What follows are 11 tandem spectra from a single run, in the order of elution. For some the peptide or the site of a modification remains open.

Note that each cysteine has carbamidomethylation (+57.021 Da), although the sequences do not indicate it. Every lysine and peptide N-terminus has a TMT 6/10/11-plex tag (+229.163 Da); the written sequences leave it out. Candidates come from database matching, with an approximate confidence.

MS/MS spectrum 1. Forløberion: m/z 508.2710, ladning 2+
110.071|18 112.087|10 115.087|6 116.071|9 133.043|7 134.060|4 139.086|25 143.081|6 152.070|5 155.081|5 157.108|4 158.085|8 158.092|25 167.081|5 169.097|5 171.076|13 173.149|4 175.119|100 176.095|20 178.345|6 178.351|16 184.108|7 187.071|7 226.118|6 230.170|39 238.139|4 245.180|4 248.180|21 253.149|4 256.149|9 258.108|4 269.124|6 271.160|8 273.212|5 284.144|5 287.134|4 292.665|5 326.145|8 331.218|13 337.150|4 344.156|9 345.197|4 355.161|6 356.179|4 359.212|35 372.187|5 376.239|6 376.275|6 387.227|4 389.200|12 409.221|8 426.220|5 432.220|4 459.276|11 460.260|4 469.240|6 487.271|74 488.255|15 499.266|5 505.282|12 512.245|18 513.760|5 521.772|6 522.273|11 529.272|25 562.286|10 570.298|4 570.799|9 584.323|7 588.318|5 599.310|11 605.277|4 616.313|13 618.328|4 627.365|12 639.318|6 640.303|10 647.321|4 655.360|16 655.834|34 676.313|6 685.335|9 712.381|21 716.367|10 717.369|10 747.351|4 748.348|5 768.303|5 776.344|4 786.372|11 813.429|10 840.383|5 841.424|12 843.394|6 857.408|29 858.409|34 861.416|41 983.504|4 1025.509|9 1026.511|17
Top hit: EQPAGER [80%]
Observed mass: 1014.527 Da
Identified fragments:
175.119	y(1)
487.271	b(2)
230.170	tag ion
359.212	b(1)
529.272	y(5)
158.092	y(1)-NH3
712.381	b(5)
512.245	y(5)-NH3
655.360	b(4)
331.218	a(1)
627.365	a(4)
841.424	b(6)
459.276	a(2)
813.429	a(6)
112.087	Imm-R-NH3
640.303	y(6)-NH3
344.156	y(3)-NH3
584.323	b(3)
226.118	PAG internal
639.318	y(6)-H2O
355.161	PAGE internal
499.266	precursor-H2O++
287.134	y(2)-NH3
258.108	AGE internal
432.220	y(4)
157.108	y(1)-H2O

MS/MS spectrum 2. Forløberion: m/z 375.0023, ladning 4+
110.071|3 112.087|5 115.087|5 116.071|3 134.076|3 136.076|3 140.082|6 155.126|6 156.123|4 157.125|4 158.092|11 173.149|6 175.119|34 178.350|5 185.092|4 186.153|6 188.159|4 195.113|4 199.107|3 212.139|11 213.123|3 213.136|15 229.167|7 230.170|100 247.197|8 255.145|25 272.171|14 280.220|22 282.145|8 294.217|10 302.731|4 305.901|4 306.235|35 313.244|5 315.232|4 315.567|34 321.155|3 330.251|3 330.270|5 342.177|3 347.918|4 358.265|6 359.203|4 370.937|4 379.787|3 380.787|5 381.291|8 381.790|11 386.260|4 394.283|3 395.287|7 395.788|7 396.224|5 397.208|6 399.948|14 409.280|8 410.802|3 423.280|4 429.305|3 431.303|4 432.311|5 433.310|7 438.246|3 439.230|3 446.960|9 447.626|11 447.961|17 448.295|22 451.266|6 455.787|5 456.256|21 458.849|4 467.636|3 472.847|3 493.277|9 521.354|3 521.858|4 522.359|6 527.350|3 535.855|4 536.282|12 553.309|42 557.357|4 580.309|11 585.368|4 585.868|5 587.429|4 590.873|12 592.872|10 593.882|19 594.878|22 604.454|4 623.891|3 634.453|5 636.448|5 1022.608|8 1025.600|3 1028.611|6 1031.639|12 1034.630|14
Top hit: KKPPSPR [90%]
Formula: C60[13C]12H124N15[15N]3O15; Bond coverage: 6 of 6; Observed mass: 1495.980 Da
Identified fragments:
230.170	tag ion
553.309	y(5)
175.119	y(1)
315.567	b(2)+++
255.145	y(2)-NH3
456.256	y(4)
272.171	y(2)
536.282	y(5)-NH3
158.092	y(1)-NH3
294.217	b(1)++
282.145	PPS internal
409.280	b(5)+++
455.787	y(6)++
112.087	Imm-R-NH3
347.918	b(3)+++
359.203	y(3)
587.429	b(1)
439.230	y(4)-NH3
438.246	y(4)-H2O
472.847	b(2)++
342.177	y(3)-NH3

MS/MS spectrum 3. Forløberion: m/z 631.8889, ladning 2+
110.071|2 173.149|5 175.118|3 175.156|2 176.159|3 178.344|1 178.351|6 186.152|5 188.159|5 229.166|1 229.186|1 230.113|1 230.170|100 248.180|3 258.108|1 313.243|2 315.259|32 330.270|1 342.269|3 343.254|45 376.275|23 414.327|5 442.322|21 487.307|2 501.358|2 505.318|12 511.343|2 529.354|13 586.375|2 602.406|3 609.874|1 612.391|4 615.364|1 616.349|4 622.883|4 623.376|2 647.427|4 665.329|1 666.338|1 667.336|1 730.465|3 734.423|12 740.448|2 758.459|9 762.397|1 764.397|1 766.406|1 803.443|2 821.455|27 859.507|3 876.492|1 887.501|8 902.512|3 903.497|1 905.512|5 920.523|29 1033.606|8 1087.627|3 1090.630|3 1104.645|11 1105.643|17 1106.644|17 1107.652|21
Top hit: IVSTQEK [70%]
Observed mass: 1261.763 Da
Identified fragments:
230.170	tag ion
343.254	b(1)
315.259	a(1)
920.523	y(6)
821.455	y(5)
376.275	y(1)
442.322	b(2)
529.354	b(3)
734.423	y(4)
505.318	y(2)
758.459	b(5)
887.501	b(6)
414.327	a(2)
612.391	b(4)-H2O
616.349	y(3)-NH3
622.883	precursor-H2O++
730.465	a(5)
859.507	a(6)
902.512	y(6)-H2O
511.343	b(3)-H2O
740.448	b(5)-H2O
501.358	a(3)
803.443	y(5)-H2O
487.307	y(2)-H2O
623.376	precursor-NH3++
615.364	y(3)-H2O
230.113	TQ internal
903.497	y(6)-NH3
258.108	QE internal

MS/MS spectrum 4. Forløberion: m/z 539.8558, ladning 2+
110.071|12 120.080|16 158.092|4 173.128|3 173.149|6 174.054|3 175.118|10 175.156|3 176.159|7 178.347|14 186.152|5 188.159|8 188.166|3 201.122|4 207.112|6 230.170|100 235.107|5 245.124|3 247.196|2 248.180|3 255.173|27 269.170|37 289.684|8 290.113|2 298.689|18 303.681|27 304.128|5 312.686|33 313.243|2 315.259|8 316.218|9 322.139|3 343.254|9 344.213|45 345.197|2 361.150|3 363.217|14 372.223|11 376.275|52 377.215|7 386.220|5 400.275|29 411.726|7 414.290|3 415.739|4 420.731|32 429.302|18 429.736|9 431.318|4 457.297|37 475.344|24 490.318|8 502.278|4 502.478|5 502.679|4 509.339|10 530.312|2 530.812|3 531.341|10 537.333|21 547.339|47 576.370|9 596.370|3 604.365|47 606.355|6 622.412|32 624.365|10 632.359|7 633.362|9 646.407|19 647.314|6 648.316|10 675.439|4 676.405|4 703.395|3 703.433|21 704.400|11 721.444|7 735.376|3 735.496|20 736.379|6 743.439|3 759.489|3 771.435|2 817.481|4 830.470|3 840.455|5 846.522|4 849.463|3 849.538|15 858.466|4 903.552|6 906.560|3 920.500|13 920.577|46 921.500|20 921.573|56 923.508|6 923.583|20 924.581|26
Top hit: unidentified
Observed mass: 1077.697 Da

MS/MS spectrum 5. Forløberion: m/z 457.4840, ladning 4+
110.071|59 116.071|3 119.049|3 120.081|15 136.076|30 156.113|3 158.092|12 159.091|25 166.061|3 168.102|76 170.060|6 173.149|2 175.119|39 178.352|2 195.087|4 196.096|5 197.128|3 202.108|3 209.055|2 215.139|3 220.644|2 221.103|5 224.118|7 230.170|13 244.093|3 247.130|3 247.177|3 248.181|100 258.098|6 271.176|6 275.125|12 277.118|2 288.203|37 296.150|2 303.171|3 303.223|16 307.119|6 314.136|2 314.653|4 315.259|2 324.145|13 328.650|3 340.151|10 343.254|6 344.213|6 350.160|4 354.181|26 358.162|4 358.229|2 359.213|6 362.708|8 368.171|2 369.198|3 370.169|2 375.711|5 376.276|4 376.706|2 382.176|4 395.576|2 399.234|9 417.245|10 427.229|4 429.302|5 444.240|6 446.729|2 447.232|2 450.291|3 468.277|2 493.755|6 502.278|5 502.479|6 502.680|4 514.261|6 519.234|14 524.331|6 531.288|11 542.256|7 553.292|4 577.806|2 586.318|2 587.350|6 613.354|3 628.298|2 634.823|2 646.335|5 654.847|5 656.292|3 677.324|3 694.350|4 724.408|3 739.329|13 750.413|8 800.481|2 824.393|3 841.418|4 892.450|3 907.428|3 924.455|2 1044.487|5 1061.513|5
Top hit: none found
Observed mass: 1825.907 Da

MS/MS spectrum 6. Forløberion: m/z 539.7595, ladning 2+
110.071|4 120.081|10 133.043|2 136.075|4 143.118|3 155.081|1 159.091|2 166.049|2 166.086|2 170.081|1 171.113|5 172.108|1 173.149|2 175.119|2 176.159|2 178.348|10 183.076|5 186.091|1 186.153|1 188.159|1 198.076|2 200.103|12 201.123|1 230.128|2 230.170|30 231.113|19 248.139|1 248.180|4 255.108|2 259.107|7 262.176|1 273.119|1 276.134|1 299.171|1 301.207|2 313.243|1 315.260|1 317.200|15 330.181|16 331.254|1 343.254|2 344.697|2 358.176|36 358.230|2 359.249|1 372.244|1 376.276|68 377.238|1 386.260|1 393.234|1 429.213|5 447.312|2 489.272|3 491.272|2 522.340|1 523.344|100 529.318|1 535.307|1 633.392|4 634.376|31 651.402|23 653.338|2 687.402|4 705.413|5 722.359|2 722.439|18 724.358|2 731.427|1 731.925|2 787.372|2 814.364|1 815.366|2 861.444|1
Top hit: not identified
Observed mass: 1077.504 Da

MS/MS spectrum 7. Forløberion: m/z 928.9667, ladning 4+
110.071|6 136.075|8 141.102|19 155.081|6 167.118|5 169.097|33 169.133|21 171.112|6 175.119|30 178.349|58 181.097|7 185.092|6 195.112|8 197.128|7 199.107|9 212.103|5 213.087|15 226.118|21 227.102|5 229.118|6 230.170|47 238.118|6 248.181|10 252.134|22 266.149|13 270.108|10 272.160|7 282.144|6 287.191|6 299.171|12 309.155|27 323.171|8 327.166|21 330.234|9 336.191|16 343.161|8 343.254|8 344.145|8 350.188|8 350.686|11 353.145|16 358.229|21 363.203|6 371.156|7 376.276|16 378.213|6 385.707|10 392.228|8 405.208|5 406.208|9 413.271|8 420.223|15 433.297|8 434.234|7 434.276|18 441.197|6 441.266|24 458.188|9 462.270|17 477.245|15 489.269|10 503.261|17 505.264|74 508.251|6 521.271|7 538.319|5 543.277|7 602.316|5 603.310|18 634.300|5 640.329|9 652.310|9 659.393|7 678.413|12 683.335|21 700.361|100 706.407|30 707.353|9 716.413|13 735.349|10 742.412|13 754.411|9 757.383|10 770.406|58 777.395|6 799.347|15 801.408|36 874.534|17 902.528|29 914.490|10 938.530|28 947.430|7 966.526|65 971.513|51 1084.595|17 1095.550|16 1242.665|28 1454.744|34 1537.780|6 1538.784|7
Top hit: GAM[Oxidation]PPAPVPAGTPAPPGPATMM[Oxidation]PDGTLGLTPPTTER [45%] / GAM[Oxidation]PPAPVPAGTPAPPGPATM[Oxidation]MPDGTLGLTPPTTER [40%]
The peaks do not settle the modification site.
Observed mass: 3711.838 Da
Identified fragments under the best match:
700.361	y(6)
505.264	b(3)
966.526	b(8)
770.406	b(6)
971.513	y(9)
230.170	tag ion
801.408	y(7)
1454.744	y(14)
175.119	y(1)
706.407	b(6)-CH4SO
902.528	b(8)-CH4SO
1242.665	y(12)
938.530	a(8)
441.266	b(3)-CH4SO
252.134	PPG internal
358.229	b(2)
327.166	PAGT internal
226.118	PAG internal
683.335	y(6)-NH3
603.310	y(5)
462.270	PPAPV internal
1084.595	y(10)
420.223	PAPPG internal
742.412	a(6)
266.149	PPA internal
350.686	y(6)++
914.490	y(8)
270.108	PDG internal
330.234	a(2)
323.171	APPG internal
272.160	GTL internal
371.156	PDGT internal
1538.784	y(15)-CH4SO 13C
521.271	PPGPAT internal
1537.780	y(15)-CH4SO
287.191	b(1)
363.203	PPAP internal
405.208	y(3)
602.316	b(4)
538.319	b(4)-CH4SO

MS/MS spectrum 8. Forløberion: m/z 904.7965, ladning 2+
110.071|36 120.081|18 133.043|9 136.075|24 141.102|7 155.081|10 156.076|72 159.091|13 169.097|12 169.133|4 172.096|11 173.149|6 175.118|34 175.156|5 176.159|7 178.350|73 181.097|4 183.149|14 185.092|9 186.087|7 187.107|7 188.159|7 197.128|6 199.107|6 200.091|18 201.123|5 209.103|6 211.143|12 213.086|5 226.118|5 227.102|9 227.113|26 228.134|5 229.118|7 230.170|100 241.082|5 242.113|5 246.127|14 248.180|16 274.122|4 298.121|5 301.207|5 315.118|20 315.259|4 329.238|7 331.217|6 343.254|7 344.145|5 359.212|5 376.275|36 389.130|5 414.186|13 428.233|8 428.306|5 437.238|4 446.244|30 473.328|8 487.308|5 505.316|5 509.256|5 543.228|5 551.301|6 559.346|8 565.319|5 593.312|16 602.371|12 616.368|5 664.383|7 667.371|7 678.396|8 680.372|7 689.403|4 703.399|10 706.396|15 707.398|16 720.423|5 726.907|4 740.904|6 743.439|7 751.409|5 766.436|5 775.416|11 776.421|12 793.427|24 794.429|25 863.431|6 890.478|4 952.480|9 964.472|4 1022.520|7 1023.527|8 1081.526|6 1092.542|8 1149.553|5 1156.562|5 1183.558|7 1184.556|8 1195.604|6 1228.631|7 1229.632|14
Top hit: unknown
Observed mass: 1807.578 Da

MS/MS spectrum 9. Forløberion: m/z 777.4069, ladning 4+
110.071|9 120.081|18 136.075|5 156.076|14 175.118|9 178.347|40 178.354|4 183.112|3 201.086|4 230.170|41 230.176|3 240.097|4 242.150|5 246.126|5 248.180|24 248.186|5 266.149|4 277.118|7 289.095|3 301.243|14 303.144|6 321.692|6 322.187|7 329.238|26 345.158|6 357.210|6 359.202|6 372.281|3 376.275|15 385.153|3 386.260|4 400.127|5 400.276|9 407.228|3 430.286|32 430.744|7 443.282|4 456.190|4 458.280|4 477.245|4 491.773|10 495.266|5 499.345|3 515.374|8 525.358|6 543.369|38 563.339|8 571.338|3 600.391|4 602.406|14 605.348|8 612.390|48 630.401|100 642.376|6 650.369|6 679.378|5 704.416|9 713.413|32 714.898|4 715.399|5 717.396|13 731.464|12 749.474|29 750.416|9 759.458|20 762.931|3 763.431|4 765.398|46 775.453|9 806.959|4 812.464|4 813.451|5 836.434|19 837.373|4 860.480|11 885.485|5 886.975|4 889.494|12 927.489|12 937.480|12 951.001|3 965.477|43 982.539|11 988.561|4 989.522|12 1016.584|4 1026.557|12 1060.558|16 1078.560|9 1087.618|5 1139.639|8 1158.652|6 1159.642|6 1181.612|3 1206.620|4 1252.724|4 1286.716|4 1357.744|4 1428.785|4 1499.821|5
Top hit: unidentified
Observed mass: 3105.598 Da
Seems to contain ions of: DLFVANVQSFPPAPEDK (3+), giving y(1) 376.275, b(2) 458.280, b(3) 605.348, b(4) 704.416, y(4) 717.396, b(5) 775.453, y(6) 885.485, b(6) 889.494, y(7) 982.539, b(7) 988.561

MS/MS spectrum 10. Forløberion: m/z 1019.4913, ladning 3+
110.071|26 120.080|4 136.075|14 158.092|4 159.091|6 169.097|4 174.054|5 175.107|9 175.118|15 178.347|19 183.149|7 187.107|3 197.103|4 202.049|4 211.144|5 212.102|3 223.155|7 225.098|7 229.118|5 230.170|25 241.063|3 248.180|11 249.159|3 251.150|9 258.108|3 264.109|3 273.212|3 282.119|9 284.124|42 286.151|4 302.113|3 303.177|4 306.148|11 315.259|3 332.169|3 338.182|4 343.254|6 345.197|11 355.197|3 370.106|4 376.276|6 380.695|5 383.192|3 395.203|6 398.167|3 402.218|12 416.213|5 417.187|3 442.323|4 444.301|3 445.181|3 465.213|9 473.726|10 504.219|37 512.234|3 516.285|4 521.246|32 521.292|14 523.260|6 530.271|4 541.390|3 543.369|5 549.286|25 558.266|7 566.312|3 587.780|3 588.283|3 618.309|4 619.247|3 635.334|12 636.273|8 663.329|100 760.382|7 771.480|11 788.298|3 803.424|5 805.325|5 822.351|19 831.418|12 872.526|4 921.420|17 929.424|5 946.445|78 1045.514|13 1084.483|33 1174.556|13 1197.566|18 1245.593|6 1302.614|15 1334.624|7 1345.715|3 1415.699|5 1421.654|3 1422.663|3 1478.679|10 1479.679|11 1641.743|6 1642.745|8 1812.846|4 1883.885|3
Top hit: unidentified
Observed mass: 3055.452 Da

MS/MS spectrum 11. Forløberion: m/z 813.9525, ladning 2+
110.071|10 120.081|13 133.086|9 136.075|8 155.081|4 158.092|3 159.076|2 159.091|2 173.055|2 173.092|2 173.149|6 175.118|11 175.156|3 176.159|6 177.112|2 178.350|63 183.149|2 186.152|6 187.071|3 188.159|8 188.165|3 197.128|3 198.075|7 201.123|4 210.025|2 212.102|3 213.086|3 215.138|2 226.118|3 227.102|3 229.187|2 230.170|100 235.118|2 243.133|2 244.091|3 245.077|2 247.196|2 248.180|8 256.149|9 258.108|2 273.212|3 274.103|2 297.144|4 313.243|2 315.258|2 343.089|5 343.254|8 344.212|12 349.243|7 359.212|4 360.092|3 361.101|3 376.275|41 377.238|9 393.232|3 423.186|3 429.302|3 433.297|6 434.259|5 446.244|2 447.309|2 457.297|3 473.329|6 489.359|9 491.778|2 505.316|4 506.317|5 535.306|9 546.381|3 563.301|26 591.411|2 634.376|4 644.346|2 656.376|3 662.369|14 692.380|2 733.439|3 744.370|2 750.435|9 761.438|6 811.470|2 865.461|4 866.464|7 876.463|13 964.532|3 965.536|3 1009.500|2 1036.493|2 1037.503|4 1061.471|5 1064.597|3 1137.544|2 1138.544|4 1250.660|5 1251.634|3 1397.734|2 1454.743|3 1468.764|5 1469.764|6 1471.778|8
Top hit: unknown
Observed mass: 1625.890 Da

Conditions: The study covers Homo sapiens and Mus musculus. The sample: material: patient-derived xenograft tumor; clinical group: ER-positive breast cancer; fraction: 04. Digestion: trypsin. These are HCD spectra acquired on LTQ Orbitrap.